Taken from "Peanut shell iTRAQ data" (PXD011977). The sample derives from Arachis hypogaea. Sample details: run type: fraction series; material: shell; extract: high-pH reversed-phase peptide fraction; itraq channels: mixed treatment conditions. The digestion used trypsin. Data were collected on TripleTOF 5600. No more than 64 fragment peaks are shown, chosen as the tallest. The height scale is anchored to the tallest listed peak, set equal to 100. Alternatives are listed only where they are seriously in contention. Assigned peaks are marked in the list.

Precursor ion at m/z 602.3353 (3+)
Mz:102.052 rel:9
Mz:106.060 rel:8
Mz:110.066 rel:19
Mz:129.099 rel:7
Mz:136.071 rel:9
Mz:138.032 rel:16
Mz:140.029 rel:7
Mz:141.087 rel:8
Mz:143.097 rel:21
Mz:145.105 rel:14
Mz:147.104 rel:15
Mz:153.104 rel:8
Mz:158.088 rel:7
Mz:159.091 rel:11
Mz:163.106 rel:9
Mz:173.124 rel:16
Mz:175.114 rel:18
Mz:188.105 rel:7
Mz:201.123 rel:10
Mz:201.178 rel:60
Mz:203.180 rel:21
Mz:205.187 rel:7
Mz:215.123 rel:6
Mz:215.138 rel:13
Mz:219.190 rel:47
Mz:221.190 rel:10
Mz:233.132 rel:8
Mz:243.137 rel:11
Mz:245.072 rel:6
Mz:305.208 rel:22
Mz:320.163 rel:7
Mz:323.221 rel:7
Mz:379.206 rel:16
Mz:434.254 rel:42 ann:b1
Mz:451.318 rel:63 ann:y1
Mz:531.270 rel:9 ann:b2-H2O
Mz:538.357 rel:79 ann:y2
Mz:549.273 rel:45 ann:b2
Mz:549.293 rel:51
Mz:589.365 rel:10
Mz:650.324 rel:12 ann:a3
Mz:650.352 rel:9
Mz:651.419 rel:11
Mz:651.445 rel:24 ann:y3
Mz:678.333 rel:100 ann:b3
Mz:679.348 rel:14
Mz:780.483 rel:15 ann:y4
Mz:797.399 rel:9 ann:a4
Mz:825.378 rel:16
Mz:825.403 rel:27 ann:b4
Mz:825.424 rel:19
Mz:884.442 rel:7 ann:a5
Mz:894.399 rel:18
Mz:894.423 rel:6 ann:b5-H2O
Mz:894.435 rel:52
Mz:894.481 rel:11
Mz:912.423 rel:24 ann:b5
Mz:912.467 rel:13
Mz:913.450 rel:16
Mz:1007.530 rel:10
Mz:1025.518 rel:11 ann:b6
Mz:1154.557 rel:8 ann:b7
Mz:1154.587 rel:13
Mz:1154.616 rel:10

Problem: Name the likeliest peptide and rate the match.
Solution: [iTRAQ8plex]-EDEFSLELSK[iTRAQ8plex]
Probability correct: 99%

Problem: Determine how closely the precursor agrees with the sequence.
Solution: Referenced to the computed m/z of 602.3311, the error is +6.9 ppm.

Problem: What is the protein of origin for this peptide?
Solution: Glycerol-3-phosphate acyltransferase RAM2 (Ahy_B09g098433, A0A444XR76), residues 806 to 815; it is shared, with other genes numbering 2.